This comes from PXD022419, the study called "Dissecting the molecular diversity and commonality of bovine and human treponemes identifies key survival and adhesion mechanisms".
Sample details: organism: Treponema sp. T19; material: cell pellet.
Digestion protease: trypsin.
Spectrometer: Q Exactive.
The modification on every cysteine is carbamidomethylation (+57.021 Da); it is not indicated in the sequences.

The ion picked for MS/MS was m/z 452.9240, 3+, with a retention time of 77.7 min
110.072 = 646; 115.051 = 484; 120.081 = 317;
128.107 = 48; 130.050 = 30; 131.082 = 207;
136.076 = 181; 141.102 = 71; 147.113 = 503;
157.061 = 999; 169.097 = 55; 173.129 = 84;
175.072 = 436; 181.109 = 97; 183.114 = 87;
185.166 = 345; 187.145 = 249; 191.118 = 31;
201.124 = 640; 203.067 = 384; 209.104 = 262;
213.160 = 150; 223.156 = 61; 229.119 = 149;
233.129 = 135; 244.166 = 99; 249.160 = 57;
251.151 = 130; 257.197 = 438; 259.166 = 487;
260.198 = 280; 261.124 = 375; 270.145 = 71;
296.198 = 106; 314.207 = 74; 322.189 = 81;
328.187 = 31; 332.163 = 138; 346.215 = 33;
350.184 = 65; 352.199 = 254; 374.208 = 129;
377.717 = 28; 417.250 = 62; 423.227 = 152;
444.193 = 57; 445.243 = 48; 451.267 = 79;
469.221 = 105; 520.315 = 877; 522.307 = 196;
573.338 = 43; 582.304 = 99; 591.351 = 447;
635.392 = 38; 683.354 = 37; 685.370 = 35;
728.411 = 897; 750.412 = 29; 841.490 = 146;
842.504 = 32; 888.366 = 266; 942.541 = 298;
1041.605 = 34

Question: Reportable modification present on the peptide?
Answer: No, there is none to report.

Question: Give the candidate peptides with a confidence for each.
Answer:
#1 SDIVTLHAPYIK (99%)

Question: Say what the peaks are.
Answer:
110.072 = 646 immonium H; 115.051 = 484 n/a; 120.081 = 317 n/a;
128.107 = 48 n/a; 130.050 = 30 n/a; 131.082 = 207 n/a;
136.076 = 181 immonium Y; 141.102 = 71 n/a; 147.113 = 503 y1;
157.061 = 999 n/a; 169.097 = 55 n/a; 173.129 = 84 n/a;
175.072 = 436 a2; 181.109 = 97 n/a; 183.114 = 87 n/a;
185.166 = 345 n/a; 187.145 = 249 n/a; 191.118 = 31 n/a;
201.124 = 640 n/a; 203.067 = 384 b2; 209.104 = 262 n/a;
213.160 = 150 n/a; 223.156 = 61 n/a; 229.119 = 149 n/a;
233.129 = 135 n/a; 244.166 = 99 n/a; 249.160 = 57 n/a;
251.151 = 130 n/a; 257.197 = 438 n/a; 259.166 = 487 n/a;
260.198 = 280 y2; 261.124 = 375 n/a; 270.145 = 71 n/a;
296.198 = 106 int. IVT-H2O; 314.207 = 74 int. IVT; 322.189 = 81 int. LHA;
328.187 = 31 int. DIV; 332.163 = 138 int. APY; 346.215 = 33 n/a;
350.184 = 65 n/a; 352.199 = 254 int. TLH; 374.208 = 129 int. PYI;
377.717 = 28 n/a; 417.250 = 62 n/a; 423.227 = 152 n/a;
444.193 = 57 n/a; 445.243 = 48 int. APYI; 451.267 = 79 int. VTLH;
469.221 = 105 int. HAPY; 520.315 = 877 y4; 522.307 = 196 n/a;
573.338 = 43 n/a; 582.304 = 99 n/a; 591.351 = 447 y5;
635.392 = 38 n/a; 683.354 = 37 n/a; 685.370 = 35 n/a;
728.411 = 897 y6; 750.412 = 29 n/a; 841.490 = 146 y7;
842.504 = 32 n/a; 888.366 = 266 n/a; 942.541 = 298 y8;
1041.605 = 34 y9

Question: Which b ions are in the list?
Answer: b2.

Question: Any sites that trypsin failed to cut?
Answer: No site was missed.